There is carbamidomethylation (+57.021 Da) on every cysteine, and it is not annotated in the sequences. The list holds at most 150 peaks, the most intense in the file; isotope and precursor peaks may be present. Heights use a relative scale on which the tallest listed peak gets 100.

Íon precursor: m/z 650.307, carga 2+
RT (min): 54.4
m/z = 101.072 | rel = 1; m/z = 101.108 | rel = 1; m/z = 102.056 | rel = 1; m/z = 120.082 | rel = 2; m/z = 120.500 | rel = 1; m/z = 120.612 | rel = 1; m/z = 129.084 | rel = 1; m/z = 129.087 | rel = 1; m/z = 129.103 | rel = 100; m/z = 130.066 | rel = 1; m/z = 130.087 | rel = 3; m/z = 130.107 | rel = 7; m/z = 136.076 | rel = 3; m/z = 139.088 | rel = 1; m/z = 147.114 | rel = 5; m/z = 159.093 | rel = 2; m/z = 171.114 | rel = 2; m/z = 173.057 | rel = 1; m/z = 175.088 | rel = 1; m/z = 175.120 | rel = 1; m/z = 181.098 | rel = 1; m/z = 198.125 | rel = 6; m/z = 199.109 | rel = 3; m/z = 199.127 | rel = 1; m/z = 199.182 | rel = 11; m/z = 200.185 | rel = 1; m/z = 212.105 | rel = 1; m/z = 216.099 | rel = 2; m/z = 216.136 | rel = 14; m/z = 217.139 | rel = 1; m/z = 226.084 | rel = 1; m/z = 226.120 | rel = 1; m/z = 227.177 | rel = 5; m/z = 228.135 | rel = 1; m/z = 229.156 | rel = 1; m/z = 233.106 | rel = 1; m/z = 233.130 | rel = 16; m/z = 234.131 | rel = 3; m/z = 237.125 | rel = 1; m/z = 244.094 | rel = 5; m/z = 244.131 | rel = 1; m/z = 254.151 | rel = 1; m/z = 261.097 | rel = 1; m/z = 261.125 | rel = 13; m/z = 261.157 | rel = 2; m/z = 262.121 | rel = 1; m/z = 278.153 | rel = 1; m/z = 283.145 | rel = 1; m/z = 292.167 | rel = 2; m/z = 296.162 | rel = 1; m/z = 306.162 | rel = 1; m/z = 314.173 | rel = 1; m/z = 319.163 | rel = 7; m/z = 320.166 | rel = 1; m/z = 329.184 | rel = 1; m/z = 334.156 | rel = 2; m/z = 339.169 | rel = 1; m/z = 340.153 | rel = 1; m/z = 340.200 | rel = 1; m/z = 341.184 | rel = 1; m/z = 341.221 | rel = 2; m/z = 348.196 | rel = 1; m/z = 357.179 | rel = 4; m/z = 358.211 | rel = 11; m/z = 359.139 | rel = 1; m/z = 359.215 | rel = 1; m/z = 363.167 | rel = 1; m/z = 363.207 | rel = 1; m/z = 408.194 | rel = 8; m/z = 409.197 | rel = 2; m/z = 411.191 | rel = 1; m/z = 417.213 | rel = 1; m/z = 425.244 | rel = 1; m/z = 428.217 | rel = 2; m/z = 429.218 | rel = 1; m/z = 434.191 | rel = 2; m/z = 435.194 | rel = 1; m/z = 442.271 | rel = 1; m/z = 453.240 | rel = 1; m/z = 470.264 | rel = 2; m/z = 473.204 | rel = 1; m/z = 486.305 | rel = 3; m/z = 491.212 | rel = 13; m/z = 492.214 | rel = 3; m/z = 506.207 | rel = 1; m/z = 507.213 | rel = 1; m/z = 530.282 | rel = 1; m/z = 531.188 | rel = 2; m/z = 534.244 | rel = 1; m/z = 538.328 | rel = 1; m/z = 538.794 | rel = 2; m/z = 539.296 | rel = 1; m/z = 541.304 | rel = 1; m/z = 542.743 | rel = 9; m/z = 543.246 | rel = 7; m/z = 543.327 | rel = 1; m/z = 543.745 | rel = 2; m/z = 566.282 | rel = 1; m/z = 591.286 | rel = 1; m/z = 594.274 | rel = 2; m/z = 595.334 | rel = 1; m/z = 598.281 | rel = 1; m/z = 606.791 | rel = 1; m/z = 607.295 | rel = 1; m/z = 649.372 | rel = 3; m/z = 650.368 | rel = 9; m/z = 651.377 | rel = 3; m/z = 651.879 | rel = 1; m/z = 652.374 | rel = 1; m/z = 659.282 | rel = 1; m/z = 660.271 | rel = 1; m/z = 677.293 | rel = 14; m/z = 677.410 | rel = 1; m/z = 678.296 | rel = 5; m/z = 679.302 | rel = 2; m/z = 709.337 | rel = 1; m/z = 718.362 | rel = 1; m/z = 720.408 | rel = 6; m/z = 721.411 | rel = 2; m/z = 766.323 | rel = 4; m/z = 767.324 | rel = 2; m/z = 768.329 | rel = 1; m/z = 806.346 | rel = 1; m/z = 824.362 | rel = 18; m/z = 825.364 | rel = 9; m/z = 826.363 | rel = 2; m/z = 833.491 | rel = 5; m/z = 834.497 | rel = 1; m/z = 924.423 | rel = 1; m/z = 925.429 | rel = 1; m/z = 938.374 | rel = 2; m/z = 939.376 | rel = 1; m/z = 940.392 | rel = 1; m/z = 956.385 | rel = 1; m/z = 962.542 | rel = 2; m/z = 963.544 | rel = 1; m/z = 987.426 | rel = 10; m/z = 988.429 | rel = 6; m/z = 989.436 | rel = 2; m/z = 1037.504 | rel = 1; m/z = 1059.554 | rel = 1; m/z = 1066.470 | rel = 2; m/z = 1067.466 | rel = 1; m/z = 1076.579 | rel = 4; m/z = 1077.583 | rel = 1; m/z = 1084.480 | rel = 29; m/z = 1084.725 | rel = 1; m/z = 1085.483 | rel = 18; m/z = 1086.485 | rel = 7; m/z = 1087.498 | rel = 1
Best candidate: SKPYFWGDGDK (almost certain)
Molecular formula: C61H82N14O18
Intensity explained: 65%
Bonds covered: 9 of 10
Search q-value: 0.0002
Taxon: Candida albicans
Residues whose order the peaks leave open: G9-D10
Annotated peaks: 147.114 (y1), 319.163 (y3), 434.191 (y4), 491.212 (y5), 677.293 (y6), 824.362 (y7), 987.426 (y8), 1084.480 (y9), 542.743 (y9²⁺), 606.791 (y10²⁺), 216.136 (b2), 129.103 (y1-H2O), 130.087 (y1-NH3), 244.131 (y2-H2O), 473.204 (y5-H2O), 659.282 (y6-H2O), 660.271 (y6-NH3), 806.346 (y7-H2O), 1066.470 (y9-H2O), 598.281 (y10-NH3²⁺), 198.125 (b2-H2O), 199.109 (b2-NH3), 296.162 (b3-NH3), 359.139 (WGD internal), 408.194 (PYF internal), 506.207 (FWGD internal), 594.274 (PYFW internal), 766.323 (PYFWGD internal), 101.108 (imm K), 120.082 (imm F), 136.076 (imm Y), 159.093 (imm W), 130.107 (y1-H2O iso1), 199.127 (b2-H2O iso1), 217.139 (b2 iso1), 320.166 (y3 iso1), 409.197 (PYF internal iso1), 435.194 (y4 iso1), 492.214 (y5 iso1), 507.213 (FWGD internal iso1), 543.246 (y9²⁺ iso1), 543.745 (y9²⁺ iso2), 607.295 (y10²⁺ iso1), 678.296 (y6 iso1), 679.302 (y6 iso2), 767.324 (PYFWGD internal iso1), 768.329 (PYFWGD internal iso2), 825.364 (y7 iso1), 826.363 (y7 iso2), 988.429 (y8 iso1), 989.436 (y8 iso2), 1067.466 (y9-H2O iso1), 1085.483 (y9 iso1), 1086.485 (y9 iso2), 1087.498 (y9 iso3)

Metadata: Sample organism: Candida albicans. Recorded for this sample: material: isolated mitochondria; extract: FASP trypsin digest. Proteins were digested with trypsin. The mass spectrometer used was LTQ Orbitrap Elite, with HCD as the fragmentation method.